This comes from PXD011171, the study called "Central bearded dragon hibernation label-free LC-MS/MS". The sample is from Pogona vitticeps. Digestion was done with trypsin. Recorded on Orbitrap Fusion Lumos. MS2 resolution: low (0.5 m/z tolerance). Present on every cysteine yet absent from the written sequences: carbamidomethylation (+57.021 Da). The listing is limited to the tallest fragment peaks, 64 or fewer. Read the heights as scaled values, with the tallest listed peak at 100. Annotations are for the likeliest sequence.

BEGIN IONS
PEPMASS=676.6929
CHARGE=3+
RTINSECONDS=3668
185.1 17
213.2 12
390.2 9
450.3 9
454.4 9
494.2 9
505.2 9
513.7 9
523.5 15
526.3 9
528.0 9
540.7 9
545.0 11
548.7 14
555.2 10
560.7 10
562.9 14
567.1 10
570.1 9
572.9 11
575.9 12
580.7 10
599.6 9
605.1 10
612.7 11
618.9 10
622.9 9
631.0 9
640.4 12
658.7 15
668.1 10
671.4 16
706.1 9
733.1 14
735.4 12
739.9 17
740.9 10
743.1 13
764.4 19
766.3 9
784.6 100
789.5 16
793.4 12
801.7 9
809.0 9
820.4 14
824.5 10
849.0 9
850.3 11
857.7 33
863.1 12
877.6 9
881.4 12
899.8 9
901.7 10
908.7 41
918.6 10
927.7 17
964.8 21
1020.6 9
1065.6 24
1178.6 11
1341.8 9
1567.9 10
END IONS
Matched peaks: 764.4 y7+, 877.6 y8+, 1065.6 y10+, 1178.6 y11+, 1341.8 y12+, 671.4 y12++, 857.7 y15++, 908.7 y16++, 213.2 b2+, 927.7 b17++, 849.0 y15-H2O++, 918.6 b17-H2O++, 185.1 a2+, 784.6 y14++ or b14++, 1567.9 y14+ or b14+
Suggested sequence: VLTFPEYITSLSESGTKR
Confidence: 99%
Modified residues: none; Theoretical neutral mass: 2027.0575 Da; Error: -0.3 ppm; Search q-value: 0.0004; Organism: Pogona vitticeps; Order not fixed by the main ion series: V1-L2, F4-E6, T9-S10, S12-K17